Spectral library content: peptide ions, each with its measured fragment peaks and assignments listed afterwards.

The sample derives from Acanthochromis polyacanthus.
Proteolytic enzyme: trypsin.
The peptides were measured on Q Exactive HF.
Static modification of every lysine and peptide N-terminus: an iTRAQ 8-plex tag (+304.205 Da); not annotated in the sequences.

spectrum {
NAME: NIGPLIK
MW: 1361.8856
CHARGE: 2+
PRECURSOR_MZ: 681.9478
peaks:
	1218.803 / 68
	1058.691 / 358
	1057.637 / 70
	944.644 / 72 = y(6)
	912.590 / 120
	831.558 / 316 = y(5)
	799.496 / 179 = b(5)
	774.536 / 133 = y(4)
	771.499 / 60 = a(5)
	589.359 / 255 = b(3)
	564.401 / 136 = y(2)
	532.338 / 334 = b(2)
	504.344 / 175 = a(2)
	451.316 / 617 = y(1)
	420.250 / 110
	419.253 / 898 = b(1)
	391.260 / 67 = a(1)
	376.248 / 87
	305.210 / 226 = tag ion
	223.201 / 213
	221.194 / 147
	219.194 / 655
	205.190 / 327
	203.184 / 185
	201.183 / 999
	188.110 / 80
	165.118 / 94
	163.098 / 95
	162.095 / 63
	161.111 / 142
	160.088 / 72
	159.104 / 71
	157.097 / 65
	149.117 / 195
	147.108 / 277
	145.110 / 312
	143.100 / 323
	141.104 / 164
	141.091 / 89
	139.087 / 157
}
ID confidence: 0.99

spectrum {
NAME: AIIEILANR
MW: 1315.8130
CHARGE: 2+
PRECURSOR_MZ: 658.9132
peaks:
	1176.711 / 85
	1172.732 / 172
	1168.700 / 110
	1098.625 / 162
	1014.602 / 89
	1012.615 / 999
	941.579 / 428 = y(8)
	844.539 / 123 = b(5)
	828.496 / 332 = y(7)
	731.460 / 235 = b(4)
	715.409 / 161 = y(6)
	602.411 / 129 = b(3)
	586.368 / 226 = y(5)
	540.336 / 87
	489.332 / 335 = b(2)
	451.316 / 158
	427.255 / 117 = internal-EILA
	404.281 / 84
	376.247 / 844 = b(1)
	375.246 / 79
	360.198 / 108 = y(3)
	356.217 / 115 = internal-IIE
	343.173 / 89 = y(3)-NH3
	305.211 / 211 = tag ion
	304.295 / 93
	272.135 / 152 = y(2)-NH3
	223.201 / 118
	219.193 / 381
	205.190 / 287
	203.183 / 121
	201.183 / 737
	175.119 / 482 = y(1)
	166.101 / 80
	161.110 / 147
	149.117 / 176
	147.108 / 174
	145.110 / 247
	143.100 / 278
	141.103 / 105
	139.086 / 174
}
ID confidence: 0.99

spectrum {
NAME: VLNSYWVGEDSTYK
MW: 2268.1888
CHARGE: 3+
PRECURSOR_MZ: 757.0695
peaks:
	1211.567 / 128
	1208.771 / 159
	1103.549 / 160 = y(7)
	1067.578 / 233 = b(6)
	917.489 / 101 = y(5)
	881.502 / 508 = b(5)
	863.493 / 170 = b(5)-H2O
	853.509 / 117 = a(5)
	802.462 / 136 = y(4)
	718.439 / 244 = b(4)
	715.429 / 124 = y(3)
	700.428 / 121 = b(4)-H2O
	631.406 / 160 = b(3)
	614.380 / 341 = y(2)
	546.352 / 106
	517.362 / 173 = b(2)
	451.316 / 755 = y(1)
	418.295 / 273
	404.279 / 365 = b(1)
	305.210 / 307 = tag ion
	223.201 / 220
	221.194 / 156
	219.194 / 620
	205.190 / 317
	203.184 / 175
	201.183 / 842
	187.088 / 95
	187.071 / 121 = internal-GE
	175.119 / 94
	161.110 / 154
	159.092 / 999 = imm(W)
	157.097 / 119 = internal-VG
	149.116 / 199
	147.108 / 232
	145.110 / 280
	143.100 / 313
	141.104 / 149
	139.087 / 181
	136.076 / 620 = imm(Y)
	130.065 / 259
}
ID confidence: 0.99